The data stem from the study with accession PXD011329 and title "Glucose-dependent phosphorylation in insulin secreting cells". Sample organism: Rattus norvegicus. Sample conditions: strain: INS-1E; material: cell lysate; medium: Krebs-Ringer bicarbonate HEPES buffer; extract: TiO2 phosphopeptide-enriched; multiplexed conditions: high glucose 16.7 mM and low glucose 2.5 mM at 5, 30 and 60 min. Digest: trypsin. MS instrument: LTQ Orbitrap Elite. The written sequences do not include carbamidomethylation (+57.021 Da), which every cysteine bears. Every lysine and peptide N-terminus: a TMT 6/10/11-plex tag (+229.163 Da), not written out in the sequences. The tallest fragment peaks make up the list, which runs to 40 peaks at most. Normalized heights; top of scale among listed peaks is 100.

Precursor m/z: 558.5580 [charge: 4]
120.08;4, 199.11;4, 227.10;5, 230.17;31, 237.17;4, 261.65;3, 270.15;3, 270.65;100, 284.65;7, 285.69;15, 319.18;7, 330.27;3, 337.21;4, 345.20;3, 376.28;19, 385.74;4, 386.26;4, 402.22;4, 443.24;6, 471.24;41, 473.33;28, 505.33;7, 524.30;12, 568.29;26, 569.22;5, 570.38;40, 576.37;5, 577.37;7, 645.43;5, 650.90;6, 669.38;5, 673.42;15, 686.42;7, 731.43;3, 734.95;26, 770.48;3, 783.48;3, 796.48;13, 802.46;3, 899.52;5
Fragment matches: {"471.24": "b3-H3PO4", "570.38": "y3", "230.17": "tag ion", "473.33": "y2", "568.29": "b4-H3PO4", "734.95": "y9²⁺", "376.28": "y1", "285.69": "y3²⁺", "673.42": "internal PAFK", "796.48": "y5", "686.42": "y8²⁺", "577.37": "y6²⁺", "505.33": "internal FK", "650.90": "y7²⁺", "569.22": "b3", "227.10": "internal PE", "899.52": "internal PAFKPE", "669.38": "b9-H3PO4²⁺", "576.37": "internal AFK", "237.17": "y2²⁺", "120.08": "immonium F", "199.11": "internal PE-CO", "402.22": "b2", "345.20": "b1", "783.48": "y10²⁺", "770.48": "internal PPAFK", "731.43": "internal FKPE"}
Candidate peptides:
1) DGS(+79.97)PPPAFKPEPPK (confidence 99%)
Chemical formula: C92[13C]12H163N19[15N]3O29P
Error: +1.0 ppm
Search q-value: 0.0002
Stretches of unproven order: P10-E11